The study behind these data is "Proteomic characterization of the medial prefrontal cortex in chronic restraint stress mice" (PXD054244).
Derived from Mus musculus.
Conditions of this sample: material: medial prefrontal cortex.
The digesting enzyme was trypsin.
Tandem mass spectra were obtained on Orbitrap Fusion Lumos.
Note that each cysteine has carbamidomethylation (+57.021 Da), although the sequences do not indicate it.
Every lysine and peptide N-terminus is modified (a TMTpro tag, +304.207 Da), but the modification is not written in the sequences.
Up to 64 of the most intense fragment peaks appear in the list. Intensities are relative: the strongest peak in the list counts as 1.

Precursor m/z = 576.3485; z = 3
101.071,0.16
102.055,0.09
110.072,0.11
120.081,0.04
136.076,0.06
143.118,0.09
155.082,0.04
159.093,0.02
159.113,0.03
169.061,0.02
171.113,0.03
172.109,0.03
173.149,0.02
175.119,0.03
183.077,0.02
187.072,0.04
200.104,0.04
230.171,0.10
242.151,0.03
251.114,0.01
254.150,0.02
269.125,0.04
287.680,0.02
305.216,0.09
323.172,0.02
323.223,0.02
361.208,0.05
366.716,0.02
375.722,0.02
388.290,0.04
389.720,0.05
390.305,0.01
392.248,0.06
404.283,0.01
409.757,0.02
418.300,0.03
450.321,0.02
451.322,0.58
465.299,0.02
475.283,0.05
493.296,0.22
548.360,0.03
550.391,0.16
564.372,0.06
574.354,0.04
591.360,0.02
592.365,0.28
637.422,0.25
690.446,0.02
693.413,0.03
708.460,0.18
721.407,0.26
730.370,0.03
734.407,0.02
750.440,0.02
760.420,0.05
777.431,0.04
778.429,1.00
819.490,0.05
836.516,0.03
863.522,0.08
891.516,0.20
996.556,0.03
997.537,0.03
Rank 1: STVEGIQASVK
Confidence: confident
PTMs: only the fixed ones
Molecular formula: C63[13C]14H133N15[15N]4O24
Calculated monoisotopic mass: 1726.0122 Da
Share of listed intensity explained: 80%
Cleavages seen: 10 of 10
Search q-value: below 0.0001
Protein: Vinculin (Vcl, Q64727)
Location: 656-666
Taxon: Mus musculus
Observed mass: 1726.024 Da
Annotated peaks:
- 451.322: y1 +K
- 550.391: y2 +V
- 637.422: y3 +S
- 708.460: y4 +A
- 836.516: y5 +Q
- 392.248: b1 +S
- 493.296: b2 +T
- 592.365: b3 +V
- 721.407: b4 +E
- 778.429: b5 +G
- 891.516: b6 +I
- 690.446: y4-H2O
- 819.490: y5-NH3
- 409.757: y5-H2O++
- 475.283: b2-H2O
- 574.354: b3-H2O
- 760.420: b5-H2O
- 465.299: a2
- 564.372: a3
- 693.413: a4
- 750.440: a5
- 863.522: a6
- 143.118: int(GI-CO)
- 169.061: int(EG-H2O)
- 171.113: int(GI)
- 172.109: int(QA-CO)
- 187.072: int(EG)
- 200.104: int(QA)
- 242.151: int(IQ)
- 101.071: immonium Q
- 102.055: immonium E
- 305.216: whole tag